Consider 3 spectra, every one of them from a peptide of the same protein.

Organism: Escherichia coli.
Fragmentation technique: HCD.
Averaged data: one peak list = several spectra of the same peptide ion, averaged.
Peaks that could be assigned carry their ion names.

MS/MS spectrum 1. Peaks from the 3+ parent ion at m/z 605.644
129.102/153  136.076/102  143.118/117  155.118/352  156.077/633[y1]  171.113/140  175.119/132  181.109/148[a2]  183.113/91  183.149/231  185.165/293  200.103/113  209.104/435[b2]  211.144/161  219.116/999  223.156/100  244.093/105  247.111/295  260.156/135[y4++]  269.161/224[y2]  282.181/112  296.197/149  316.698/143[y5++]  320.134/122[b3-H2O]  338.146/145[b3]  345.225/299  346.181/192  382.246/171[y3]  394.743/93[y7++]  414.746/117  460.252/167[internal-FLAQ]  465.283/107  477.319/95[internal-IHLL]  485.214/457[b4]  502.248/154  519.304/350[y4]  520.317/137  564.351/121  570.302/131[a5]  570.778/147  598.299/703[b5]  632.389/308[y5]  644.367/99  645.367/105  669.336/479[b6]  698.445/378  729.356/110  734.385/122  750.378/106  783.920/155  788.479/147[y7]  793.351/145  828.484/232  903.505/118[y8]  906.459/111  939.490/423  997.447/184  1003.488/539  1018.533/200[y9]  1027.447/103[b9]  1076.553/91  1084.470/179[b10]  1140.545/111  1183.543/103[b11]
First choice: HAEFLAQDDGVIHLLH
Match probability: 99%

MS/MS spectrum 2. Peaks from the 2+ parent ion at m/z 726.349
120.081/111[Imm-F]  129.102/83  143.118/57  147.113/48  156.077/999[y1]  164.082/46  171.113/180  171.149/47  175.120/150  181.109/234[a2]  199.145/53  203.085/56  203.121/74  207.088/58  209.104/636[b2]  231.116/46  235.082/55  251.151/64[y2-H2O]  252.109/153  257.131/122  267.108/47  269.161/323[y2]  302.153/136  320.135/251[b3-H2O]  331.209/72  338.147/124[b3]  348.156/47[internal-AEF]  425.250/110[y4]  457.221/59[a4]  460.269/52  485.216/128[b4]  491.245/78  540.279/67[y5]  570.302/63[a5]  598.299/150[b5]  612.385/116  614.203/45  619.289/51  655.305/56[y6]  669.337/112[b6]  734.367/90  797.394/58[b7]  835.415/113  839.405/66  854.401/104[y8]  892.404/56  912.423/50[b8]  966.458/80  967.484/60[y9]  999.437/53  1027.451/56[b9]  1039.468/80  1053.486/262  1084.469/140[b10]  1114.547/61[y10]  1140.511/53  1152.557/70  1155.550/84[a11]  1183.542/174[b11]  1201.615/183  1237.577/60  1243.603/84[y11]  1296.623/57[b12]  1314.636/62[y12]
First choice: HAEFLAQDDGVIH
Match probability: 99%

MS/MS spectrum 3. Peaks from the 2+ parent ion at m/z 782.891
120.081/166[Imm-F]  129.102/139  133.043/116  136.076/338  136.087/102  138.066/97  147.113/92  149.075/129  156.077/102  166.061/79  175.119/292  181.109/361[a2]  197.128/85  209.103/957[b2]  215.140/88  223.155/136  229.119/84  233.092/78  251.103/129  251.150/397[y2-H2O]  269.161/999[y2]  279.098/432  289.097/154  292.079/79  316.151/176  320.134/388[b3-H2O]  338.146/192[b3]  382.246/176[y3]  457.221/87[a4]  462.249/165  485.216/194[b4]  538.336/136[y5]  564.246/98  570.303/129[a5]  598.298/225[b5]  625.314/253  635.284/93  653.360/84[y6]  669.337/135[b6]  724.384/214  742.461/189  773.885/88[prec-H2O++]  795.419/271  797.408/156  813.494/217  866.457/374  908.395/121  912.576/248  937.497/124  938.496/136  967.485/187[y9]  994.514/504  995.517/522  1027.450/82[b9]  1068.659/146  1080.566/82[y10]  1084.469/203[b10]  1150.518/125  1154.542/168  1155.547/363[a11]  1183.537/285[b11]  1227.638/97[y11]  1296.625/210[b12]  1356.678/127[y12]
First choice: HAEFLAQDDGVIHL
Match probability: 99%

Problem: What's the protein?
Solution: Universal stress protein UP12 (uspG, P39177).

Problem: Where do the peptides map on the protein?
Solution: HAEFLAQDDGVIH (23-35), HAEFLAQDDGVIHL (23-36), HAEFLAQDDGVIHLLH (23-38).

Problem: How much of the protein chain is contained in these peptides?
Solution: Coverage 11% (16/142 residues).